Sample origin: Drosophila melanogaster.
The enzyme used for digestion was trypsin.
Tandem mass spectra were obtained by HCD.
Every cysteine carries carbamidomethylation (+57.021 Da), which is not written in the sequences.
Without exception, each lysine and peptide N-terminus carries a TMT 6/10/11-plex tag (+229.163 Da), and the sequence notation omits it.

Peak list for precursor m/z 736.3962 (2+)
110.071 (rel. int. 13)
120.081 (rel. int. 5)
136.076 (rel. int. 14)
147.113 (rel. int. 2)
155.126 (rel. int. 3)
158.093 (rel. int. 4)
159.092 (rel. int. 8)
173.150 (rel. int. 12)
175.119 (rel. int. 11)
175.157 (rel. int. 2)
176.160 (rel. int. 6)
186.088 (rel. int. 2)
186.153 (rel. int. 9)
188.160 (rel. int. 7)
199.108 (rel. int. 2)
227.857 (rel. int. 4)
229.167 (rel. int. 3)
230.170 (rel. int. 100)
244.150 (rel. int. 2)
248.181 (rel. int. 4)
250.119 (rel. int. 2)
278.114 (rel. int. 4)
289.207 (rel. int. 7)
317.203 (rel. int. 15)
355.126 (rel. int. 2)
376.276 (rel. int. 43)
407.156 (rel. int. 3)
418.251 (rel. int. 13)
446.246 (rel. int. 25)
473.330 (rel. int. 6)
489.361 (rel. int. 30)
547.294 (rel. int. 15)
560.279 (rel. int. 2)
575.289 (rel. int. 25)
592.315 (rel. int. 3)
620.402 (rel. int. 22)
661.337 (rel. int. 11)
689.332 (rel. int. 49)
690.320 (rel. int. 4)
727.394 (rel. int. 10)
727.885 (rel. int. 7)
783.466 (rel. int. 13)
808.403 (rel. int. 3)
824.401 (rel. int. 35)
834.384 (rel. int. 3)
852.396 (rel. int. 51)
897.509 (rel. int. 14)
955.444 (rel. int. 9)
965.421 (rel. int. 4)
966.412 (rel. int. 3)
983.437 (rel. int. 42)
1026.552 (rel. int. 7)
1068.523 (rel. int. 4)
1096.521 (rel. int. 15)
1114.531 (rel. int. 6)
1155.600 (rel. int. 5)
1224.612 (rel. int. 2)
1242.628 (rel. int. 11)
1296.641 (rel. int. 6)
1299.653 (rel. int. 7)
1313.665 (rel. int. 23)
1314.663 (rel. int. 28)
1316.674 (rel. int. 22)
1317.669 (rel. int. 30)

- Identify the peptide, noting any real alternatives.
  {"SEENYMLK": "99%"}

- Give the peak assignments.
  376.276 -> y1, 489.361 -> y2, 620.402 -> y3, 783.466 -> y4, 897.509 -> y5, 1026.552 -> y6, 1155.600 -> y7, 317.203 -> b1, 446.246 -> b2, 575.289 -> b3, 689.332 -> b4, 852.396 -> b5, 983.437 -> b6, 1096.521 -> b7, 834.384 -> b5-H2O, 965.421 -> b6-H2O, 966.412 -> b6-NH3, 289.207 -> a1, 418.251 -> a2, 547.294 -> a3, 661.337 -> a4, 824.401 -> a5, 955.444 -> a6, 1068.523 -> a7, 727.394 -> parent-H2O^2+, 727.885 -> parent-NH3^2+, 250.119 -> int(NY-CO), 278.114 -> int(NY), 407.156 -> int(ENY), 136.076 -> Imm-Y, 230.170 -> intact tag

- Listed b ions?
  b1, b2, b3, b4, b5, b6 and b7.

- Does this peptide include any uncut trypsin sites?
  None.

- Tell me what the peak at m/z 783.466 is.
  The peak at m/z 783.466 is the ion y4, which here means the last 4 residues (YMLK), charge 1+.